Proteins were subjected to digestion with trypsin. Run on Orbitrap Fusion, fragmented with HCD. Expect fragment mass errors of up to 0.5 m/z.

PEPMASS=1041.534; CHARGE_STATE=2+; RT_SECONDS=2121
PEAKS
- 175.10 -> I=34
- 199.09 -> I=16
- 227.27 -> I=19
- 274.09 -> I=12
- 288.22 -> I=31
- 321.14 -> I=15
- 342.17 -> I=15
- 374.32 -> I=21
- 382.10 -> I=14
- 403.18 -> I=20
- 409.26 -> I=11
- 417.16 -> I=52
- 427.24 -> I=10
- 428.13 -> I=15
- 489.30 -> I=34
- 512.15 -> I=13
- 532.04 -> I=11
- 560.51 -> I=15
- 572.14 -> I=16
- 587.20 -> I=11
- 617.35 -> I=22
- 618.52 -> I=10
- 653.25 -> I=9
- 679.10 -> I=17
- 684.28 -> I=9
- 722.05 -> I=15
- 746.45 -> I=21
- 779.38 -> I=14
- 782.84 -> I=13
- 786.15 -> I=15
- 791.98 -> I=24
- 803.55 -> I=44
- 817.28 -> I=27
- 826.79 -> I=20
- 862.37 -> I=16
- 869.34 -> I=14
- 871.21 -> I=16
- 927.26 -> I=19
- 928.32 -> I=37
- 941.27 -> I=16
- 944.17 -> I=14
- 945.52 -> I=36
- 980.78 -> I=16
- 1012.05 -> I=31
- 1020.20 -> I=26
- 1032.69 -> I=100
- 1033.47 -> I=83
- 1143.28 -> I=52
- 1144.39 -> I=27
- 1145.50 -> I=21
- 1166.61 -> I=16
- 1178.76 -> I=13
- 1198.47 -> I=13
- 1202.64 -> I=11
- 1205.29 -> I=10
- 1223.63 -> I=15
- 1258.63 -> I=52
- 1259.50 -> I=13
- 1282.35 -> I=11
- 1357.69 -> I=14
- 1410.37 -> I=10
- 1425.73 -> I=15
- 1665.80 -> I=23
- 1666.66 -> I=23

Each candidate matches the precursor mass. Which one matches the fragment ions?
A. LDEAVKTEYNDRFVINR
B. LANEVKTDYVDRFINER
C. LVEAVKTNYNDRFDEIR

Best fit: C

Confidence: 0.99
Fragment ions:
| m/z | ion |
|---|---|
| 175.10 | y1 |
| 288.22 | y2 |
| 342.17 | b3 |
| 417.16 | y3 |
| 512.15 | b5 |
| 532.04 | y4 |
| 679.10 | y5 |
| 722.05 | y11++ |
| 786.15 | y12++ |
| 871.21 | y14++ |
| 1032.69 | prec-H2O++ |
| 1665.80 | b14 |
| 1666.66 | b14 13C |